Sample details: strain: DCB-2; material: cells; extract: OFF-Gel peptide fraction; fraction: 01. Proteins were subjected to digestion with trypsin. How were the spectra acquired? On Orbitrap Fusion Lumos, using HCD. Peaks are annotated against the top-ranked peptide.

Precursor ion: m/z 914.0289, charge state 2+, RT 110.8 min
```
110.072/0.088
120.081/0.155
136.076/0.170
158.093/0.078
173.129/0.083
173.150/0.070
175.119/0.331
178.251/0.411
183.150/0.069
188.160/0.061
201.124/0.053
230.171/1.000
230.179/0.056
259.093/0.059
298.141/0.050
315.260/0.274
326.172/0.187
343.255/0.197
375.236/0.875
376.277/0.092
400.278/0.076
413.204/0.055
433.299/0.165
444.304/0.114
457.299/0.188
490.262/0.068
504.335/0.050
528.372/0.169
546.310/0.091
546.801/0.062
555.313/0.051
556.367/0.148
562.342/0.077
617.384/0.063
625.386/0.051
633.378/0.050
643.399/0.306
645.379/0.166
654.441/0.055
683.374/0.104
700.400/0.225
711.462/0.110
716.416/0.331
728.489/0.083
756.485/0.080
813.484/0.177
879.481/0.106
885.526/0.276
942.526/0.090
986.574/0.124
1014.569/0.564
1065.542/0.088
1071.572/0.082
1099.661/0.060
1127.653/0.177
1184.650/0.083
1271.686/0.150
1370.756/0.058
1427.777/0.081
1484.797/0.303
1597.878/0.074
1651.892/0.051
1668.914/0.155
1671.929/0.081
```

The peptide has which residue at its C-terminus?
Arginine [R].

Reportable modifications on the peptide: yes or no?
Yes, the peptide carries a TMT 6/10/11-plex tag on the N-terminus.

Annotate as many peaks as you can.
230.171 whole tag | 375.236 y3 | 1014.569 b8 | 175.119 y1 | 643.399 b5 | 1484.797 y14 | 885.526 b7 | 315.260 a1 | 700.400 y6 | 343.255 b1 | 457.299 b3 | 326.172 int(PLD) | 1127.653 b9 | 813.484 y7 | 528.372 a4 | 1271.686 y11 | 556.367 b4 | 986.574 a8 | 683.374 y6-NH3 | 942.526 y8 | 728.489 a6 | 1184.650 y10 | 173.129 int(SI-CO) | 1071.572 y9 | 1427.777 y13 | 756.485 b6 | 158.093 y1-NH3 | 400.278 b2 | 490.262 y4 | 1099.661 a9 | 259.093 int(EE) | 1370.756 y12 | 413.204 int(PLDS) | 201.124 int(SI) | 625.386 b5-H2O

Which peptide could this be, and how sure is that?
{"(tmt)-IGGVSIEEIPLDSLR": "very strong"}